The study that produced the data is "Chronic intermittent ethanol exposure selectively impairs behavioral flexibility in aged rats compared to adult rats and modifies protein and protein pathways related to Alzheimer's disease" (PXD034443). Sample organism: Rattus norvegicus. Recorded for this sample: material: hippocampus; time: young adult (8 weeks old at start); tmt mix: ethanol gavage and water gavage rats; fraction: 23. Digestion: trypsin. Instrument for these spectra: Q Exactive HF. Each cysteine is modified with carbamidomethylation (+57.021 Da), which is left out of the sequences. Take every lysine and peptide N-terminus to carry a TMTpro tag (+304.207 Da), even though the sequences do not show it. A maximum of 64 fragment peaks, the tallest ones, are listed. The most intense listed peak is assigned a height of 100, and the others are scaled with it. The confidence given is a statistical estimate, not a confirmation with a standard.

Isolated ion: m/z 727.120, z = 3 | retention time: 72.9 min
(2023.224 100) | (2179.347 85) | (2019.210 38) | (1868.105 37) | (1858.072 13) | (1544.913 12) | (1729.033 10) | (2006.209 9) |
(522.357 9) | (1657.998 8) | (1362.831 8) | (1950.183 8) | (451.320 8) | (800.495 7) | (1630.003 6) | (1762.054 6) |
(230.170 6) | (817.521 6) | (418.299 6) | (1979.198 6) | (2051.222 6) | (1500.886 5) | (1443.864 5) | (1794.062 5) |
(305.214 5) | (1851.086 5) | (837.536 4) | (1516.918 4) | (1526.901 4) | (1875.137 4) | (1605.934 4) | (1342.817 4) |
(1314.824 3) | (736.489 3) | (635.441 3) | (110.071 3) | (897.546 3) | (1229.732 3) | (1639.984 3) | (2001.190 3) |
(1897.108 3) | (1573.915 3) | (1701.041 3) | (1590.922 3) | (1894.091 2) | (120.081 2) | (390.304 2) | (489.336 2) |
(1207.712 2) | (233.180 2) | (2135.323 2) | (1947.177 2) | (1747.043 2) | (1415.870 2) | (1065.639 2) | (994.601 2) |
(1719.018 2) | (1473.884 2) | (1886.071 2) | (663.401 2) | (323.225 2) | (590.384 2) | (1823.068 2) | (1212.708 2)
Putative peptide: IATARPPAFITTIAK (confidence 99%)
Elemental formula: C89[13C]14H173N21[15N]4O25; Theoretical neutral mass: 2178.3386 Da; Backbone bonds with an ion: 10 of 14; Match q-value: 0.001; Taxon: Rattus norvegicus; Neutral mass: 2178.338 Da; Peptide ends: one end was not made by the enzyme; Stretches of unproven order: A4-R5, P6-F9
Ion assignments:
120.081  immonium F
305.214  intact tag
390.304  a1+
418.299  b1+
451.320  y1+
489.336  b2+
522.357  y2+
590.384  b3+
635.441  y3+
663.401  b10-NH3++
736.489  y4+
800.495  b5-NH3+
817.521  b5+
837.536  y5+
897.546  b6-NH3+
994.601  b7-NH3+
1065.639  b8-NH3+
1212.708  b9-NH3+
1229.732  b9+
1314.824  a10+
1342.817  b10+
1362.831  y10+
1415.870  a11+
1443.864  b11+
1516.918  a12+
1526.901  b12-H2O+
1544.913  b12+
1630.003  a13+
1639.984  b13-H2O+
1657.998  b13+
1701.041  a14+
1729.033  b14+
1762.054  y14+
2179.347  precursor+